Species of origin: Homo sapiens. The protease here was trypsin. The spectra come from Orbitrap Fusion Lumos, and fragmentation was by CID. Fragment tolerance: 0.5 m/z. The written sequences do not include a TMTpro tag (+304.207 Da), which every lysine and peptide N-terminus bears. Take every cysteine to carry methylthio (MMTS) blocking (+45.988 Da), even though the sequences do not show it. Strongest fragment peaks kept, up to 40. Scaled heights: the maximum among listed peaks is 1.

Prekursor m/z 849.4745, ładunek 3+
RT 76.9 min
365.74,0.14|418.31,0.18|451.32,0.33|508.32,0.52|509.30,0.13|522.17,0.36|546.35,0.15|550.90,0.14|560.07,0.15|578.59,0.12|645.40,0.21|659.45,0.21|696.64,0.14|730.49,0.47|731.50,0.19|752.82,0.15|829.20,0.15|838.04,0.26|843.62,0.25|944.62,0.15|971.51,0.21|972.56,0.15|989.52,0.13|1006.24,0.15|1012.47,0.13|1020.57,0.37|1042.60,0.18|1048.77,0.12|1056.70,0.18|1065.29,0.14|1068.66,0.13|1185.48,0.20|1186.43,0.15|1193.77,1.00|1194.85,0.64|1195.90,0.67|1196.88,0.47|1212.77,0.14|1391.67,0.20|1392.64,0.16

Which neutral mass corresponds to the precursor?
The value is 2545.402 Da, the product of (m/z − 1.00728) and 3.

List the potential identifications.
LQLALQALGSEEETNHGK
Conf.: 0.99

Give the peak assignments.
451.32: y1+ | 508.32: y2+ | 645.40: y3+ | 989.52: y6+ | 560.07: y7++ | 1391.67: y10+ | 696.64: y10++ | 752.82: y11++ | 944.62: y15++ | 1065.29: y17++ | 418.31: b1+ | 546.35: b2+ | 659.45: b3+ | 730.49: b4+ | 365.74: b4++ | 1042.60: b7+ | 578.59: b8++ | 1212.77: b9+ | 1048.77: b17++ | 971.51: y6-H2O+ or b6+ | 509.30: y2+ isotope | 731.50: b4+ isotope | 1392.64: y10+ isotope